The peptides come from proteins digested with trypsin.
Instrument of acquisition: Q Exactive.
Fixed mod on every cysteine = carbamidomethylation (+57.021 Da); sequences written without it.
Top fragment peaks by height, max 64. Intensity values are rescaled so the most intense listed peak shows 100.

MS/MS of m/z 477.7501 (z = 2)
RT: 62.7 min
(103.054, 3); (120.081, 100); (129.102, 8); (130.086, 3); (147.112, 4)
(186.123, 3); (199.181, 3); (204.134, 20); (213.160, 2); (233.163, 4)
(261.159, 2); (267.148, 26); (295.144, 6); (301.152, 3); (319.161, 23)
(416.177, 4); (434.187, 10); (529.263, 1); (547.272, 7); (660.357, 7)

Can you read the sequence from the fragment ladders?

The neutral mass is 953.486 Da for the 2+ precursor at m/z 477.7501.

The y ions, taken from the C-terminus, build up from water plus a proton (19.018):
y1 147.112: +128.094 = K
y2 204.134: +57.022 = G
y3 319.161: +115.027 = maybe D
y4 434.187: +115.026 = D
y5 547.272: +113.085 = L/I
y6 660.357: +113.085 = L/I
Difference between MH+ and the last y ion: 294.14 = maybe F + F

Combined: <294.14>LLD<115.027>GK. These steps give only the mass of each gap. Mass does not tell L from I, so L stands for either.

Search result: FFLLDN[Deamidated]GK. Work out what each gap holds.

FF weighs 294.137, for the gap of 294.14.
N[Deamidated] weighs 115.027, for the gap of 115.027.
Peptide mass: 953.486 Da (calculated).

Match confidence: 0.99
Fragment ions:
imm F	120.081
y1-H2O	129.102
y1-NH3	130.086
y1	147.112
y2-H2O	186.123
y2	204.134
internal-FL-CO	233.163
internal-FL	261.159
a2	267.148
b2	295.144
y3-H2O	301.152
y3	319.161
y4-H2O	416.177
y4	434.187
y5-H2O	529.263
y5	547.272
y6	660.357